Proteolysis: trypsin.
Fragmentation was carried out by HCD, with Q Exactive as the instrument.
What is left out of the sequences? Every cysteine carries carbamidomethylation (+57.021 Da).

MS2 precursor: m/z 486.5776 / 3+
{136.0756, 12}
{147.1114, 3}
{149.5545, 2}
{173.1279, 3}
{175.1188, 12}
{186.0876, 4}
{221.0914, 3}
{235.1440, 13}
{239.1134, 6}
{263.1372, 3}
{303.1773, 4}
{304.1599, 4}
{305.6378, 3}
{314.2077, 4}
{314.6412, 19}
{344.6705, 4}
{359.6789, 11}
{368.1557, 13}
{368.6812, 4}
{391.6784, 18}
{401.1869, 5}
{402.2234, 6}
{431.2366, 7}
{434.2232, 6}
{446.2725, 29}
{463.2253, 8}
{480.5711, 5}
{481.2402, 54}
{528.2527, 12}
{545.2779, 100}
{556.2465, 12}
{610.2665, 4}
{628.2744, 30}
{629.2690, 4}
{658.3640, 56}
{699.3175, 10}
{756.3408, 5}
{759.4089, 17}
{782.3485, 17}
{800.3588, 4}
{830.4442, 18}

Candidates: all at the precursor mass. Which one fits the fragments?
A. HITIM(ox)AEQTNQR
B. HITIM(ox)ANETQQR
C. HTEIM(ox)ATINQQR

Choose C, HTEIM(ox)ATINQQR. Count the b and y ions that match: 2 for A, 3 for B and 14 for C.

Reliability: 0.99
Fragment annotation: y1 = 175.1188, b2 = 239.1134, y2 = 303.1773, b5-H2O^2 = 305.6378, b5^2 = 314.6412, b3 = 368.1557, b7-H2O^2 = 391.6784, y3 = 431.2366, b4-H2O = 463.2253, prec-H2O^3 = 480.5711, b4 = 481.2402, y4-NH3 = 528.2527, y4 = 545.2779, b5-H2O = 610.2665, b5 = 628.2744, y5 = 658.3640, b6 = 699.3175, y6 = 759.4089, b7-H2O = 782.3485, b7 = 800.3588, y7 = 830.4442